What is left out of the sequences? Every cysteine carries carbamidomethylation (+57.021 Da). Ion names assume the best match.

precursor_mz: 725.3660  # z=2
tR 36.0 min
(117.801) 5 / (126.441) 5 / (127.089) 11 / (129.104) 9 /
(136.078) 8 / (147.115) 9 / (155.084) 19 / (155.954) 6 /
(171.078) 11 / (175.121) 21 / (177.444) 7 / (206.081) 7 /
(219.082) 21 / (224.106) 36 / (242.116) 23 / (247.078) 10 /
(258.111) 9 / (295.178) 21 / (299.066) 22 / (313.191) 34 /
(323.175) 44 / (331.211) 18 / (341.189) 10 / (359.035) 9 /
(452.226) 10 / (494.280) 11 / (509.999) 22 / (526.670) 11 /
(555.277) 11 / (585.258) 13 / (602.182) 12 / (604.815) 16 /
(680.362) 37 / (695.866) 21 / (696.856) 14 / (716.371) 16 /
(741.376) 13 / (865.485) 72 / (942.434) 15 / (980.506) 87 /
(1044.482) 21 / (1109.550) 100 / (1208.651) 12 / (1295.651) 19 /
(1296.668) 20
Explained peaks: [(175.121, "y1 +R"), (331.211, "y3 +GV"), (494.280, "y4 +Y"), (680.362, "y5 +W"), (865.485, "y7 +GK"), (980.506, "y8 +D"), (1109.550, "y9 +E"), (555.277, "y9²⁺"), (604.815, "y10²⁺ +V"), (1295.651, "y11 +S"), (696.856, "y12²⁺ +P"), (155.084, "b2 +GP"), (242.116, "b3 +S"), (341.189, "b4 +V"), (585.258, "b6 +ED"), (224.106, "b3-H2O"), (323.175, "b4-H2O"), (127.089, "a2"), (313.191, "a4"), (716.371, "precursor-H2O²⁺"), (136.078, "imm Y")]
Interpretation: GPSVEDGKWYGVR [0.99]
Chemical formula: C65H96N18O20 | Theoretical neutral mass: 1448.7048 Da | Error: +8.7 ppm | Explained intensity: 67% | Protein's organism: Homo sapiens | Precursor neutral mass: 1448.717 Da | Order not shown by the fragments: G7-K8, G11-V12

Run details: Sampled organism(s): Homo sapiens. The proteins had been digested by trypsin. Fragmentation technique: HCD.